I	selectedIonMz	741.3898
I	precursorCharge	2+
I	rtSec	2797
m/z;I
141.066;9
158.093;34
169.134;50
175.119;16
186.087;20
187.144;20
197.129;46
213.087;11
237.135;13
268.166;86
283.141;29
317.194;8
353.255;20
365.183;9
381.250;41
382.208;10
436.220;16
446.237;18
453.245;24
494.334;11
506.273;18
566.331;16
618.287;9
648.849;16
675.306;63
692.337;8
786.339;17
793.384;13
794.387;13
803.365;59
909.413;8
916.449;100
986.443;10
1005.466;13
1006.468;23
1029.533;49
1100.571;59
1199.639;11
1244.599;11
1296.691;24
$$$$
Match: NAPVAIIQGGDEAAR
Conf.: high
Other possibilities: none
Modified residues: none
Molecular formula: C62H104N20O22
Calculated mass: 1480.7634 Da
Matched intensity: 81%
Backbone bonds with an ion: 11 of 14
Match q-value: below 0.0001
Species: Paracoccus denitrificans
Neutral mass: 1480.765 Da
Order taken from the database: N1-A2, G10-D11
Annotated peaks:
a2	158.093
internal PV-CO	169.134
y1	175.119
b2	186.087
internal PV	197.129
internal APV	268.166
b3	283.141
y3	317.194
b4-NH3	365.183
internal PVAI	381.250
b4	382.208
b5-NH3	436.220
y4	446.237
b5	453.245
internal PVAII	494.334
b6	566.331
y6	618.287
y13²⁺	648.849
y7	675.306
y8-NH3	786.339
y8	803.365
y9	916.449
y10	1029.533
y11	1100.571
y12	1199.639
y13	1296.691

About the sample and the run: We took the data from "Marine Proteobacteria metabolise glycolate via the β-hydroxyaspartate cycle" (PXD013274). Taxon: Paracoccus denitrificans PD1222. Sample conditions: strain: PD1222; material: cells; time: mid-exponential phase; extract: SDS lysate, tryptic peptides (SP3). Cleaved with trypsin. Spectrometer: Q Exactive.